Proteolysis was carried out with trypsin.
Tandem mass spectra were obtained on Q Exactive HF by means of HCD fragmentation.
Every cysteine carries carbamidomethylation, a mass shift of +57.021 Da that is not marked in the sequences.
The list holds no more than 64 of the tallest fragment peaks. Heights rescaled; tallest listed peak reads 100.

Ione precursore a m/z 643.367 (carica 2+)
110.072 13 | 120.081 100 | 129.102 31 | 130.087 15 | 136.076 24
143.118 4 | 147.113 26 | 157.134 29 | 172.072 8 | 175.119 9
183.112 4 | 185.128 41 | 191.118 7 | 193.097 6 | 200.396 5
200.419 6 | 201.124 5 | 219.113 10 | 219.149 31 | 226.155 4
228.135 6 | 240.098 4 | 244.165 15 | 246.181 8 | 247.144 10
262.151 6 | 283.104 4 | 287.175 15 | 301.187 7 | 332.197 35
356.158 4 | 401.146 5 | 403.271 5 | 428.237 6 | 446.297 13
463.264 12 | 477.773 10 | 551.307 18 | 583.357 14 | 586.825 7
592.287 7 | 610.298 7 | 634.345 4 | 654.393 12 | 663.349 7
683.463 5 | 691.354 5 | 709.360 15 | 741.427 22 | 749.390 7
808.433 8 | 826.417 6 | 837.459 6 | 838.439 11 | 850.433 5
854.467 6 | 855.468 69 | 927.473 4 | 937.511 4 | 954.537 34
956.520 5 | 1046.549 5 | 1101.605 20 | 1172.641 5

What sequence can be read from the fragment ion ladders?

Precursor: m/z 643.367; charge: 2+; neutral mass: 1284.719 Da.

y ladder, starting at 19.018 for water plus a proton, read from the C-terminus:
y1 147.113: +128.095 = K
y2 246.181: +99.068 = V
y4 446.297: +200.116 = perhaps L/I + S, or T + V (order unknown)
y5 583.357: +137.060 = H
y6 654.393: +71.036 = A
y7 741.427: +87.034 = S
y8 855.468: +114.041 = N
y9 954.537: +99.069 = V
y10 1101.605: +147.068 = F
y11 1172.641: +71.036 = A
Subtracting the last y ion from MH+: 113.09 = L/I

b-ion ladder, read starting at the N-terminus, from a single proton (1.007):
b2 185.128: +184.121 = perhaps A + L/I (order unknown)
b3 332.197: +147.069 = F
b? 927.473: +595.276 = a gap of unknown composition
From the last b ion to the whole peptide (MH+ - H2O): 340.24 = a gap of unknown composition

b 927.473 plus y 446.297 differs from the neutral mass plus two protons by 87.04 = S
b 927.473 plus y 246.181 differs from the neutral mass plus two protons by 113.08 = L/I

LAFVNSAHSLVK matches; calculated mass 1284.719 Da. The ladders do not distinguish L from I.

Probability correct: 99%
Interpreted peaks: [(110.072, "imm H"), (120.081, "imm F"), (129.102, "y1-H2O"), (130.087, "y1-NH3"), (147.113, "y1"), (157.134, "a2"), (183.112, "SL-H2O internal"), (185.128, "b2"), (191.118, "AF-CO internal"), (201.124, "SL internal"), (219.113, "AF internal"), (219.149, "FV-CO internal"), (246.181, "y2"), (247.144, "FV internal"), (332.197, "b3"), (428.237, "y8^2+"), (446.297, "y4"), (477.773, "y9^2+"), (551.307, "y10^2+"), (583.357, "y5"), (586.825, "y11^2+"), (654.393, "y6"), (741.427, "y7"), (837.459, "y8-H2O"), (838.439, "y8-NH3"), (855.468, "y8"), (927.473, "b9"), (937.511, "y9-NH3"), (954.537, "y9"), (1101.605, "y10"), (1172.641, "y11")]